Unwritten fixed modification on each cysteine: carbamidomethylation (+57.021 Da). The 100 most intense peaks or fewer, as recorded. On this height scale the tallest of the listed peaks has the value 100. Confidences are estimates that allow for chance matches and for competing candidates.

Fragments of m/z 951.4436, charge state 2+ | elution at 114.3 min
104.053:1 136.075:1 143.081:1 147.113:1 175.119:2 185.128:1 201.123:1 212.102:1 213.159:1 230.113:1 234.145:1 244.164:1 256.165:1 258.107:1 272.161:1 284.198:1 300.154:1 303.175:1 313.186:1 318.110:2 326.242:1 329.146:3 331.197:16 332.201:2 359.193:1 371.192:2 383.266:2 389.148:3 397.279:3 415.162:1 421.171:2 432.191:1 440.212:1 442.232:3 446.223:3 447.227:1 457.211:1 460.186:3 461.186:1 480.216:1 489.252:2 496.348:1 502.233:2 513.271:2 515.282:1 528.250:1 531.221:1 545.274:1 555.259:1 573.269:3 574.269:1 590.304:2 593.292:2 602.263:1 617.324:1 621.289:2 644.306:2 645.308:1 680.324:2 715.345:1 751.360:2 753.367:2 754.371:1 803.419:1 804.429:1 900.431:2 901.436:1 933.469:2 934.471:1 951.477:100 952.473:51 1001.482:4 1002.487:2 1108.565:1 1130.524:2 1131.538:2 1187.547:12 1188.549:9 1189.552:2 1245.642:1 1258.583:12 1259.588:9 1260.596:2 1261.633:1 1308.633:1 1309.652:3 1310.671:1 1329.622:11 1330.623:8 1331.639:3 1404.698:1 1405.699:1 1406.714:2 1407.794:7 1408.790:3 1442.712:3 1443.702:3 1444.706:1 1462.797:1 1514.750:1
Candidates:
1) AAMDALAAGETFYTWQR (very high, 99%)
Mods: none
Elemental formula: C85H124N22O26S
Calculated monoisotopic mass: 1900.8778 Da
Error: -2.7 ppm
Explained intensity: 33%
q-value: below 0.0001
Order not fixed by the main ion series: M3-D4
Fragment annotation: 104.053 immonium M | 136.075 immonium Y | 143.081 b2 | 175.119 y1 | 185.128 int(AL) | 256.165 int(ALA) | 258.107 int(AGE) | 300.154 int(DAL) | 303.175 y2 | 313.186 int(LAAG) | 318.110 int(AMD) | 329.146 int(AAGE) | 371.192 int(DALA) | 389.148 b4 | 432.191 a5 | 460.186 b5 | 461.186 b5+i | 489.252 y3 | 545.274 a6 | 555.259 b6-H2O | 573.269 b6 | 574.269 b6+i | 590.304 y4 | 644.306 b7 | 645.308 b7+i | 715.345 b8 | 753.367 y5 | 754.371 y5+i | 900.431 y6 | 901.436 y6+i | 1001.482 y7 | 1002.487 y7+i | 1130.524 y8 | 1187.547 y9 | 1188.549 y9+i | 1189.552 y9+2i | 1258.583 y10 | 1259.588 y10+i | 1260.596 y10+2i | 1329.622 y11 | 1330.623 y11+i | 1442.712 y12
Another precursor seems to contribute: IVIAVPATGGAVNPAVLAAAK, 2+, precursor 952.07. Ions: 147.113 y1 | 213.159 b2 | 326.242 b3 | 397.279 b4 | 496.348 b5 | 1407.794 y16

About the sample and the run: Enzyme: trypsin. MS/MS on Orbitrap Exploris 480, fragmentation by HCD.